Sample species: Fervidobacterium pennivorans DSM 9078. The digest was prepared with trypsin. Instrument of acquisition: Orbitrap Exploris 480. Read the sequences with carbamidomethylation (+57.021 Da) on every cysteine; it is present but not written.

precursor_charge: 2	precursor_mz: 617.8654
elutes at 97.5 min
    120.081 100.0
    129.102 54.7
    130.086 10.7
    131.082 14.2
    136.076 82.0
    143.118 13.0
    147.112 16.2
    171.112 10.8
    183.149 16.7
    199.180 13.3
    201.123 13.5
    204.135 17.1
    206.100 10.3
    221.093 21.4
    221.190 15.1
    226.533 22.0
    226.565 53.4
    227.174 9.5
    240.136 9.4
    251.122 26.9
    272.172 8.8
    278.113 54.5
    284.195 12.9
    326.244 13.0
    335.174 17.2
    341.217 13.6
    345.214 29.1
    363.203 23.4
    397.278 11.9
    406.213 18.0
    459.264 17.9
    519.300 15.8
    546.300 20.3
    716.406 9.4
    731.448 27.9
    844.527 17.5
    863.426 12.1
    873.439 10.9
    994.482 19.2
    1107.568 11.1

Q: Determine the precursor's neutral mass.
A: The neutral mass is 1233.716 Da, from (m/z − 1.00728) × 2.

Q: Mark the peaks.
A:
147.112	y1 +K
204.135	y2 +G
335.174	y3 +M
406.213	y4 +A
519.300	y5 +L
731.448	y7 +IV
844.527	y8 +L
221.093	b2 +YG
278.113	b3 +G
129.102	y1-H2O
130.086	y1-NH3
284.195	int. GLL
326.244	int. LIV
341.217	int. GGLL
397.278	int. GLLI
136.076	Imm-Y

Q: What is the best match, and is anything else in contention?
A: YGGLLIVLAMGK 99%

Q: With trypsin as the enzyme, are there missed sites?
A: No site was missed.

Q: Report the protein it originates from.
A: Methionine synthase (Ferpe_0975, H9UC42), residues 440 to 451.